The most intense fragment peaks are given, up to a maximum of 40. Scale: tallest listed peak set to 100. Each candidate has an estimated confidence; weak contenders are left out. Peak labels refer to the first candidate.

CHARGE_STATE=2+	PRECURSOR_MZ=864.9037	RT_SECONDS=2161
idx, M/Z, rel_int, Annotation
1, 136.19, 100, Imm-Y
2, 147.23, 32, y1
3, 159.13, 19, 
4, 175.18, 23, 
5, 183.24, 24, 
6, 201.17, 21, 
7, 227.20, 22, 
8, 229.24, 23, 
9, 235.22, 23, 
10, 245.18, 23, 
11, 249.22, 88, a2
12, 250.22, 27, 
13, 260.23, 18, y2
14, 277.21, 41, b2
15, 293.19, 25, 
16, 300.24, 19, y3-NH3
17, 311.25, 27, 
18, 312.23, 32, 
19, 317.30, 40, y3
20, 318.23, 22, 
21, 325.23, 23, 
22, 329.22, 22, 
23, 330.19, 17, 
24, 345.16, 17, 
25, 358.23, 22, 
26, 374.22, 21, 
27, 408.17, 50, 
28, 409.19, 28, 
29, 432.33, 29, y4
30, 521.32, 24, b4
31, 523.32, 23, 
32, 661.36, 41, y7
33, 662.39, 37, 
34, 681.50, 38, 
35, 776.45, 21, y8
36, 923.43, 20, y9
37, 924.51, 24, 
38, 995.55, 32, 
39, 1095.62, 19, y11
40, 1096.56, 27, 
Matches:
#1 IYEDLTAFDGGDDGLK | confident
Modifications: none
Formula: C76H113N17O29
Precursor error: +2.2 ppm
Matched intensity: 42%
Cleavages seen: 10 of 15
Neutral mass: 1727.793 Da
Residues whose order the peaks leave open: I1-Y2, E3-D4, T6-A7, G10-D12

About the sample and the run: The biological source of the sample is Apis mellifera. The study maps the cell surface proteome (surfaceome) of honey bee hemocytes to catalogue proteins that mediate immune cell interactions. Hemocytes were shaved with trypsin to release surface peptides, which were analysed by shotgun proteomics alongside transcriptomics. Sample details: material: hemocytes; extract: cell-surface tryptic shaving peptides. The protease used was trypsin. Mass spectrometer: Orbitrap Exploris 240. Fragmentation method: HCD. Fragments were measured at unit resolution, so match them within 0.5 m/z.